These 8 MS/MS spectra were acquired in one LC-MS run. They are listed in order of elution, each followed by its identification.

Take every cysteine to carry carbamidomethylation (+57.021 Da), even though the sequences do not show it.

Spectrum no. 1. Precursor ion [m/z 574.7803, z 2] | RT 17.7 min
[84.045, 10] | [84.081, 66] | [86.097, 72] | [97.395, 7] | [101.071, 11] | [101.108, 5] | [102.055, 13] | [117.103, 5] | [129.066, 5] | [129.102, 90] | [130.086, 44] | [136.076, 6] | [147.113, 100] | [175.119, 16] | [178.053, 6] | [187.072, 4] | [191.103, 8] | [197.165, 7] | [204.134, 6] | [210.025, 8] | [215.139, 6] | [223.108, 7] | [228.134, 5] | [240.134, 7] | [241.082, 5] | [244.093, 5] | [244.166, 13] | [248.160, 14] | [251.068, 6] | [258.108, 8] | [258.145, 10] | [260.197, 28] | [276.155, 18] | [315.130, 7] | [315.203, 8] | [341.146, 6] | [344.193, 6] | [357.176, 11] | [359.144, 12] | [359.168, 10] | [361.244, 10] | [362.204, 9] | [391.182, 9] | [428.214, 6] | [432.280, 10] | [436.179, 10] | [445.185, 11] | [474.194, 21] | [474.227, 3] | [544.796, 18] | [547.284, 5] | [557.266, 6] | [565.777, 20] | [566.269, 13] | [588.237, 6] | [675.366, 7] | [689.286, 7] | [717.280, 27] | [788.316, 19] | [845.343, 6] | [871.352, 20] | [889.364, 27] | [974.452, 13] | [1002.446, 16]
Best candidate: RSDDNEATLK
Probability correct: 0.99
Molecular formula: C45H77N15O20; Error: -0.8 ppm; Explained intensity: 72%
Ion assignments: 147.113: y1 | 260.197: y2 | 361.244: y3 | 432.280: y4 | 675.366: y6 | 359.168: b3 | 474.194: b4 | 588.237: b5 | 717.280: b6 | 359.144: b6^2 | 788.316: b7 | 889.364: b8 | 445.185: b8^2 | 1002.446: b9 | 129.102: y1-H2O | 130.086: y1-NH3 | 871.352: b8-H2O | 436.179: b8-H2O^2 | 689.286: a6 | 974.452: a9 | 565.777: precursor-H2O^2 | 566.269: precursor-NH3^2 | 215.139: TL internal | 244.093: NE internal | 315.130: NEA internal | 84.045: imm(E-H2O) | 84.081: imm(K-NH3) | 86.097: imm(L/I) | 101.108: imm(K) | 102.055: imm(E)

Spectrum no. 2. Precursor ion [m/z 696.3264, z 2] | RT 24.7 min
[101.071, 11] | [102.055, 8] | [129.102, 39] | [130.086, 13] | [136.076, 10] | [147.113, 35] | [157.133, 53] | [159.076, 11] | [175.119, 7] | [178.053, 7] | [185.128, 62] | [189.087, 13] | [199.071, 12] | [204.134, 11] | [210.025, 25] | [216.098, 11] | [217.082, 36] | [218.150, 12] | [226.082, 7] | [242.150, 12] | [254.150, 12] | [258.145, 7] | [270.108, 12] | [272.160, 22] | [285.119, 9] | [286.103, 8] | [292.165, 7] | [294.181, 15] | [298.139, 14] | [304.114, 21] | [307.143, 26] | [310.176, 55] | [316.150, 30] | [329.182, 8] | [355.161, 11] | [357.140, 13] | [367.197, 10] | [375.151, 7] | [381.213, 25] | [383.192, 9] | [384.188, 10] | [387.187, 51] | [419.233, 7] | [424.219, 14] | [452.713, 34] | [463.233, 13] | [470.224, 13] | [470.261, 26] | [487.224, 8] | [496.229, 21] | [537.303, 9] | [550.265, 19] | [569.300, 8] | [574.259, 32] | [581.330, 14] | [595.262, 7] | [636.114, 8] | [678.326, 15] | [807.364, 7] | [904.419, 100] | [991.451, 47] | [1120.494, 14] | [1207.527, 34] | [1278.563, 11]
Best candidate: IASESPEQSGVCK
Probability correct: 0.99
Molecular formula: C56H94N16O23S; Error: -1.1 ppm; Explained intensity: 62%
Ion assignments: 147.113: y1 | 307.143: y2 | 463.233: y4 | 550.265: y5 | 678.326: y6 | 807.364: y7 | 904.419: y8 | 452.713: y8^2 | 991.451: y9 | 496.229: y9^2 | 1120.494: y10 | 1207.527: y11 | 1278.563: y12 | 185.128: b2 | 272.160: b3 | 129.102: y1-H2O | 130.086: y1-NH3 | 487.224: y9-H2O^2 | 595.262: y11-H2O^2 | 254.150: b3-H2O | 383.192: b4-H2O | 470.224: b5-H2O | 157.133: a2 | 159.076: AS internal | 189.087: SE-CO internal | 199.071: SE-H2O internal | 216.098: QS internal | 217.082: SE internal | 286.103: SES-H2O internal | 304.114: SES internal | 355.161: PEQ internal | 375.151: ASES internal | 101.071: imm(Q) | 102.055: imm(E)

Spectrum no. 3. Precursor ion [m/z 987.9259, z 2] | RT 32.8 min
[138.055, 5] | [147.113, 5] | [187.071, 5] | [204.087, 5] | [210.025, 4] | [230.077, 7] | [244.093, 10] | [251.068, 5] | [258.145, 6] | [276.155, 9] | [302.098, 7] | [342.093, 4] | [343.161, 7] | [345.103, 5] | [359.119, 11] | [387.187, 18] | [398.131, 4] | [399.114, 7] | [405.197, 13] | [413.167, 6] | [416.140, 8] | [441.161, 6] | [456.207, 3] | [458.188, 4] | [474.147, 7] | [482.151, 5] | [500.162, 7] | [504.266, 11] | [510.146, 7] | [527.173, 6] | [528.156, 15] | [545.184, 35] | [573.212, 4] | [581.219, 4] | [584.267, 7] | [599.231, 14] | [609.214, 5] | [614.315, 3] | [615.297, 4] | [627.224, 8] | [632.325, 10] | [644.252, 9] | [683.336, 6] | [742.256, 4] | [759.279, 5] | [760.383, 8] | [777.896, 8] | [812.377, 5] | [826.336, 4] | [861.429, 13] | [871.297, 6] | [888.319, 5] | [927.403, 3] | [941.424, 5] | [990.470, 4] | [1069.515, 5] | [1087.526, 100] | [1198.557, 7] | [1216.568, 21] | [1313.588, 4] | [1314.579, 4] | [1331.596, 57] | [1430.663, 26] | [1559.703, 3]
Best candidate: ADDNEVDEPETQQVEEK
Probability correct: 0.99
Molecular formula: C79H123N21O38; Error: +1.8 ppm; Explained intensity: 83%
Ion assignments: 147.113: y1 | 276.155: y2 | 405.197: y3 | 504.266: y4 | 632.325: y5 | 760.383: y6 | 861.429: y7 | 990.470: y8 | 1087.526: y9 | 1216.568: y10 | 1331.596: y11 | 1430.663: y12 | 1559.703: y13 | 187.071: b2 | 302.098: b3 | 416.140: b4 | 545.184: b5 | 644.252: b6 | 759.279: b7 | 888.319: b8 | 258.145: y2-H2O | 387.187: y3-H2O | 614.315: y5-H2O | 615.297: y5-NH3 | 1069.515: y9-H2O | 1198.557: y10-H2O | 1313.588: y11-H2O | 1314.579: y11-NH3 | 398.131: b4-H2O | 399.114: b4-NH3 | 527.173: b5-H2O | 528.156: b5-NH3 | 627.224: b6-NH3 | 742.256: b7-NH3 | 871.297: b8-NH3 | 230.077: DN internal | 244.093: NE internal | 343.161: NEV internal | 345.103: DDN internal | 359.119: DNE internal | 456.207: PETQ internal | 458.188: DNEV internal | 474.147: DDNE internal | 584.267: PETQQ internal | 683.336: PETQQV internal

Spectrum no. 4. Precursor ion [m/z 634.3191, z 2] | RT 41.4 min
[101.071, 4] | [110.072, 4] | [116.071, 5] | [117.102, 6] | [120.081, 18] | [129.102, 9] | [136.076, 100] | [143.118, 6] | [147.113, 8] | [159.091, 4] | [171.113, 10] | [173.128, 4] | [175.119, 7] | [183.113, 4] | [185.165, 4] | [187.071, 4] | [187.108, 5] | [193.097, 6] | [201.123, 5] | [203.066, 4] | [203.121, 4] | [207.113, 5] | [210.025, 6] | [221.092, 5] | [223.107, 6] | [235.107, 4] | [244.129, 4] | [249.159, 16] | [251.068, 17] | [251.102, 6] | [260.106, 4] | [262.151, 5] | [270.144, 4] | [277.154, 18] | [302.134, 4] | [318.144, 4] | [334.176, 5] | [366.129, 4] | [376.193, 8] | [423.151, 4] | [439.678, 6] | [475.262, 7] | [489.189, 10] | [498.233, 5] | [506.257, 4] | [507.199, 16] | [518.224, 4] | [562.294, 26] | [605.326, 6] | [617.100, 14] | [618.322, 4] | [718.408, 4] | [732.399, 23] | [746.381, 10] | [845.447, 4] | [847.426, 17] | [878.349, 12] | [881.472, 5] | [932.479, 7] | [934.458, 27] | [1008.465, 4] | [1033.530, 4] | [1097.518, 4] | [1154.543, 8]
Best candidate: FSTSVQENLSR
Probability correct: 0.90
Molecular formula: C53H86N16O20; Error: +2.5 ppm; Explained intensity: 13%
Ion assignments: 175.119: y1 | 262.151: y2 | 618.322: y5 | 746.381: y6 | 845.447: y7 | 932.479: y8 | 1033.530: y9 | 235.107: b2 | 318.144: b3-H2O | 207.113: a2 | 101.071: imm(Q) | 120.081: imm(F)

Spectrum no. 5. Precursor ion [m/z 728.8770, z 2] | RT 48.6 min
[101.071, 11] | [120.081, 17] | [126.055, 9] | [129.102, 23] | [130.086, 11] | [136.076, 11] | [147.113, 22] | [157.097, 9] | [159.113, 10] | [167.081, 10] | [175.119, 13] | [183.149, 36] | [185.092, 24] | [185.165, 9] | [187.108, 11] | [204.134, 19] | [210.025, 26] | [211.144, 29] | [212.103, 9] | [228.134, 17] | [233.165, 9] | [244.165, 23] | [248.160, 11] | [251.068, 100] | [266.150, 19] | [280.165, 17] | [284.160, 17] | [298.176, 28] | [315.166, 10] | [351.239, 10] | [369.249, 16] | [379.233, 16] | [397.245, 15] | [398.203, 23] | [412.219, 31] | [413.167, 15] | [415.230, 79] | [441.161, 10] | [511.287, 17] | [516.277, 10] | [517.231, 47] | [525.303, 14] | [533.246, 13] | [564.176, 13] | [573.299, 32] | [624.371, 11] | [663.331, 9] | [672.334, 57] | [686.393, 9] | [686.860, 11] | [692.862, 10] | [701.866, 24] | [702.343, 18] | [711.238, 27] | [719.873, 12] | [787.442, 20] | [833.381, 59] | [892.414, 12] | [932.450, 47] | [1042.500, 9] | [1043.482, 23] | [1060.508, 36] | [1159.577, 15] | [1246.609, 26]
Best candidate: LPSVQVMEGTPNGK
Probability correct: 0.99
Molecular formula: C62H105N17O21S; Error: +0.2 ppm; Explained intensity: 66%
Ion assignments: 147.113: y1 | 204.134: y2 | 415.230: y4 | 516.277: y5 | 573.299: y6 | 702.343: y7 | 833.381: y8 | 932.450: y9 | 1060.508: y10 | 1159.577: y11 | 1246.609: y12 | 672.334: y13^2 | 211.144: b2 | 298.176: b3 | 397.245: b4 | 525.303: b5 | 624.371: b6 | 129.102: y1-H2O | 130.086: y1-NH3 | 187.108: y2-NH3 | 398.203: y4-NH3 | 1042.500: y10-H2O | 1043.482: y10-NH3 | 663.331: y13-H2O^2 | 280.165: b3-H2O | 379.233: b4-H2O | 183.149: a2 | 369.249: a4 | 719.873: precursor-H2O^2 | 157.097: PS-CO internal | 167.081: PS-H2O internal | 185.092: PS internal | 212.103: PN internal | 228.134: VQ internal | 266.150: PSV-H2O internal | 284.160: PSV internal | 315.166: SVQ internal | 412.219: PSVQ internal | 511.287: PSVQV internal | 101.071: imm(Q)

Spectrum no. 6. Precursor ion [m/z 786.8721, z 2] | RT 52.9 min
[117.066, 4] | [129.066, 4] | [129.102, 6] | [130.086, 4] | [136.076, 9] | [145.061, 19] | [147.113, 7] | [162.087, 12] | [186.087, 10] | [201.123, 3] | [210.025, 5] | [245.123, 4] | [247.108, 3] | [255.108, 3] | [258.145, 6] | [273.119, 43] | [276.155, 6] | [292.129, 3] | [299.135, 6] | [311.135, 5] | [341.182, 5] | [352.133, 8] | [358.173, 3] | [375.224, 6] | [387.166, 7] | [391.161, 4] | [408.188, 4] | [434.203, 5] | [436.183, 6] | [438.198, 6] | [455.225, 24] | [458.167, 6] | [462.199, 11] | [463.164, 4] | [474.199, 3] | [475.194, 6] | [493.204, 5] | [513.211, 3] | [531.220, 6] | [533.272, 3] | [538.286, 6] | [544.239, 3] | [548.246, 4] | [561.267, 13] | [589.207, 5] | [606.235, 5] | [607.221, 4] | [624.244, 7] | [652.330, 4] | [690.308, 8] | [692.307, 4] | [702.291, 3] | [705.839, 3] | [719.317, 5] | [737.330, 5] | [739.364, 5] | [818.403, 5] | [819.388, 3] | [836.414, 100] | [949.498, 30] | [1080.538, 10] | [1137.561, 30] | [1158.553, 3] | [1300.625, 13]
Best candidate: SGQYGMLPSNYVEK
Probability correct: 0.99
Molecular formula: C69H105N17O23S; Error: +0.4 ppm; Explained intensity: 76%
Ion assignments: 147.113: y1 | 276.155: y2 | 375.224: y3 | 538.286: y4 | 652.330: y5 | 739.364: y6 | 836.414: y7 | 949.498: y8 | 1080.538: y9 | 1137.561: y10 | 1300.625: y11 | 145.061: b2 | 273.119: b3 | 436.183: b4 | 493.204: b5 | 624.244: b6 | 737.330: b7 | 129.102: y1-H2O | 130.086: y1-NH3 | 258.145: y2-H2O | 818.403: y7-H2O | 819.388: y7-NH3 | 705.839: y12-H2O^2 | 255.108: b3-H2O | 475.194: b5-H2O | 606.235: b6-H2O | 607.221: b6-NH3 | 719.317: b7-H2O | 117.066: a2 | 245.123: a3 | 408.188: a4 | 186.087: GQ internal | 292.129: QY internal | 299.135: PSN internal | 352.133: YGM internal | 462.199: PSNY internal | 561.267: PSNYV internal | 690.308: PSNYVE internal | 136.076: imm(Y)

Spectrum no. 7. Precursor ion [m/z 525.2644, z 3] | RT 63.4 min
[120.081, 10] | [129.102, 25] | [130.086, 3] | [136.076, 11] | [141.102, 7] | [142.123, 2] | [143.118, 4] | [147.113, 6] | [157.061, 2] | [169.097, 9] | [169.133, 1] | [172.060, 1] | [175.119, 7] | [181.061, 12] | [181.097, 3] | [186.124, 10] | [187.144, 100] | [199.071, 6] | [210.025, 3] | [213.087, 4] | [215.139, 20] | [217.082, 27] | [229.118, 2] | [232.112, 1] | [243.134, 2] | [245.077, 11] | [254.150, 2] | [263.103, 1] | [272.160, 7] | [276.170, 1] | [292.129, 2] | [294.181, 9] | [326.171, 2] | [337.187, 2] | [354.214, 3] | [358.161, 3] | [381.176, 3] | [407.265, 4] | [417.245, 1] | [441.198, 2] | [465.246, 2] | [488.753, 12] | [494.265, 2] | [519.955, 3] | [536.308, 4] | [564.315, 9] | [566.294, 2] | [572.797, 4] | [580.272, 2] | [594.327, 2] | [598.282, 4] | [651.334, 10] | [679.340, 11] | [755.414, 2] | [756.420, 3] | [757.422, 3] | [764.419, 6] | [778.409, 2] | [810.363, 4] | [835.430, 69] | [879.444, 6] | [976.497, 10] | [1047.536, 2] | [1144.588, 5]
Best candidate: DEGKPAPDLDEIFK
Probability correct: 0.99
Molecular formula: C70H108N16O25; Error: +2.7 ppm; Explained intensity: 35%
Ion assignments: 147.113: y1 | 294.181: y2 | 407.265: y3 | 536.308: y4 | 651.334: y5 | 326.171: y5^2 | 764.419: y6 | 879.444: y7 | 976.497: y8 | 488.753: y8^2 | 1047.536: y9 | 1144.588: y10 | 572.797: y10^2 | 245.077: b2 | 598.282: b6 | 810.363: b8 | 129.102: y1-H2O | 130.086: y1-NH3 | 276.170: y2-H2O | 580.272: b6-H2O | 217.082: a2 | 354.214: GKPA internal | 358.161: LDE internal | 381.176: PAPD internal | 441.198: PDLD internal | 120.081: imm(F)

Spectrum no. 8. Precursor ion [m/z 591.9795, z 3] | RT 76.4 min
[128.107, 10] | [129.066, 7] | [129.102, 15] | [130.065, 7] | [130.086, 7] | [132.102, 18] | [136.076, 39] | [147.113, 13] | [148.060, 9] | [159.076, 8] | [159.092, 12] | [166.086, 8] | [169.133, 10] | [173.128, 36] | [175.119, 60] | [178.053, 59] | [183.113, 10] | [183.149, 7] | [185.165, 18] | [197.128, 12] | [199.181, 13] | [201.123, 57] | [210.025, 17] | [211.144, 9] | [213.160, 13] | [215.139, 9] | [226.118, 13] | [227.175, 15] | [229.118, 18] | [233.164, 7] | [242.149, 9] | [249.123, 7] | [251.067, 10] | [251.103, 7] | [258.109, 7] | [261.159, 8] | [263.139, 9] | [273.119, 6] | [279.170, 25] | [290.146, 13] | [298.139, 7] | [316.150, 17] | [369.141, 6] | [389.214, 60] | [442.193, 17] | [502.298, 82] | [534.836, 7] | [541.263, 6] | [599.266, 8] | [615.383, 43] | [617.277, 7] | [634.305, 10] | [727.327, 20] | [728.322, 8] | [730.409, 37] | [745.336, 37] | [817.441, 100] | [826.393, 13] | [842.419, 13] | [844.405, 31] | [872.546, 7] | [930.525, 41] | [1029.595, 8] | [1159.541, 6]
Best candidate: VTGTEEQVLSDILVDR
Probability correct: 0.99
Molecular formula: C75H128N20O29; Error: +0.6 ppm; Explained intensity: 64%
Ion assignments: 175.119: y1 | 290.146: y2 | 389.214: y3 | 502.298: y4 | 615.383: y5 | 730.409: y6 | 817.441: y7 | 930.525: y8 | 1029.595: y9 | 201.123: b2 | 617.277: b6 | 745.336: b7 | 844.405: b8 | 1159.541: b11 | 273.119: y2-NH3 | 183.113: b2-H2O | 599.266: b6-H2O | 727.327: b7-H2O | 826.393: b8-H2O | 173.128: a2 | 159.076: TG internal | 185.165: VL-CO internal | 199.181: IL-CO internal | 213.160: VL internal | 227.175: IL internal | 229.118: DI internal | 258.109: EQ internal | 298.139: LSD-H2O internal | 316.150: LSD internal

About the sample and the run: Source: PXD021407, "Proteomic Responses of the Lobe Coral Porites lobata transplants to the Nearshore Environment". The sample was obtained from Porites lobata. Recorded for this sample: material: coral fragment; extract: host S9 post-mitochondrial protein fraction, tryptic digest. The digesting enzyme was trypsin. Spectra were acquired by HCD fragmentation; the instrument was Q Exactive.